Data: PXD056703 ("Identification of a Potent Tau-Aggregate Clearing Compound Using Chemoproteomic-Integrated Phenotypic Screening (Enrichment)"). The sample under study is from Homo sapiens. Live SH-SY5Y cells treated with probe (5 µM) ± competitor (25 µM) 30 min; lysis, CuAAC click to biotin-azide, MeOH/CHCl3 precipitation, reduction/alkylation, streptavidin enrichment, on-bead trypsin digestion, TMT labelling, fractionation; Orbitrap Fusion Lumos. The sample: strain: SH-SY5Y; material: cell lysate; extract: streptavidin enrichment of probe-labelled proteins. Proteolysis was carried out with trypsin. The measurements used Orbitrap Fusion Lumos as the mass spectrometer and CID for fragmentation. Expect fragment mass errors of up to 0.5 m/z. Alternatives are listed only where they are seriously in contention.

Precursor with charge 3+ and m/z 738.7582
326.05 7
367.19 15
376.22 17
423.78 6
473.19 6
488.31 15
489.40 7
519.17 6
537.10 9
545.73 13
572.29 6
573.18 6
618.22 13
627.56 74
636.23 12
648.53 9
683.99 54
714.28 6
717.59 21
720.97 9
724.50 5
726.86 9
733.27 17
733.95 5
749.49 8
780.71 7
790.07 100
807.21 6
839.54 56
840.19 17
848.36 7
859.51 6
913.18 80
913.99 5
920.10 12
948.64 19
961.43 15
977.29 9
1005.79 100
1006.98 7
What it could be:
- GM[Oxidation]GGAFVLVLYDEIK[TMT6plex]K[TMT6plex] (weak, 50%)
- GM[Oxidation]GGAFVLVLYDELK[TMT6plex]K[TMT6plex] (weak, 50%)
Fragment assignments for the first candidate:
  367.19 y2++
  376.22 y1
  423.78 y3++
  488.31 y4++
  519.17 b6-H2O
  537.10 b6
  545.73 y5++
  618.22 b7-H2O
  627.56 y6++
  636.23 b7
  683.99 y7++
  724.50 y8-H2O++
  790.07 y9++
  839.54 y10++
  848.36 b9
  913.18 y11++
  920.10 b15++
  948.64 y12++
  961.43 b10
  977.29 y13++
  1005.79 y14++